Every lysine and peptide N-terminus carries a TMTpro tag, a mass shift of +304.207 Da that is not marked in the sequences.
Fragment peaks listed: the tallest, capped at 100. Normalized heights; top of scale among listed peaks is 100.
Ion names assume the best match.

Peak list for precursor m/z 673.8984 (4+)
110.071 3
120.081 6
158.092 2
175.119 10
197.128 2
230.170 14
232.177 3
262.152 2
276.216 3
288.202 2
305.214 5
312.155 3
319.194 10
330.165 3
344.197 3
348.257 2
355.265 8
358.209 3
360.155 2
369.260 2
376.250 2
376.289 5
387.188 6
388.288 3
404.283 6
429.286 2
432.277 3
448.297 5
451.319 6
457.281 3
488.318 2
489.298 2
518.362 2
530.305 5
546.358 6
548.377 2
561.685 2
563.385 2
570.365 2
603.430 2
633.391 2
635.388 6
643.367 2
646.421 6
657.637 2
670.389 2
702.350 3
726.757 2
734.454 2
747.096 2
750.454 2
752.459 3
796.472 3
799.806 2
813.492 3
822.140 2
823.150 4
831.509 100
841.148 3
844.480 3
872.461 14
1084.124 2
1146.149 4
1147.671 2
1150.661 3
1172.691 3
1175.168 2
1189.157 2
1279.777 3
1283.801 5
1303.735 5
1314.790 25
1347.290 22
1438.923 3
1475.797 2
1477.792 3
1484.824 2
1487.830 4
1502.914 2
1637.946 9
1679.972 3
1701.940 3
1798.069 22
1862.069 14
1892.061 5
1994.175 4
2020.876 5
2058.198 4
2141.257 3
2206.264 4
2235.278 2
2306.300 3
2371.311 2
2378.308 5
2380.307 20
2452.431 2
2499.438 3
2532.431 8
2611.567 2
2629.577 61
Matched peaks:
  175.119 y1 +R
  262.152 y2 +S
  488.318 y4 +IL
  635.388 y5 +F
  734.454 y6 +V
  831.509 y7 +P
  1679.972 y12
  369.260 b1(2+) +K
  1502.914 b5
  1862.069 b8 +PFD
  2058.198 b10 +PV
  158.092 y1-17
  358.209 y3-17
  813.492 y7-18
  1892.061 y14-64
  1438.923 b5-64
  1798.069 b8-64
  2141.257 b11-64
  1150.661 b12-18(2+)
  312.155 internal-DPV
  344.197 internal-PVF
  360.155 internal-PFD
  457.281 internal-PVFI
  570.365 internal-PVFIL
  120.081 Imm-F
  305.214 cleaved tag
Shortlist:
1. KM(+15.99)EGKPFDPVFILSR (0.99)
Mods: oxidation on M2
Share of listed intensity explained: 35%
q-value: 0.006
Organism: Mus musculus
Precursor neutral mass: 2691.564 Da
Residues whose order the peaks leave open: M2-E3, G4-K5, P6-D8

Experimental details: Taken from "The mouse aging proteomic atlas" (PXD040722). The origin of the sample is Mus musculus. Sample conditions: strain: C57BL/6J; genotype: wild type; mixed in run: ages 6, 15, 24 and 30 months. The peptides come from proteins digested with trypsin. MS/MS acquired on Orbitrap Fusion Lumos.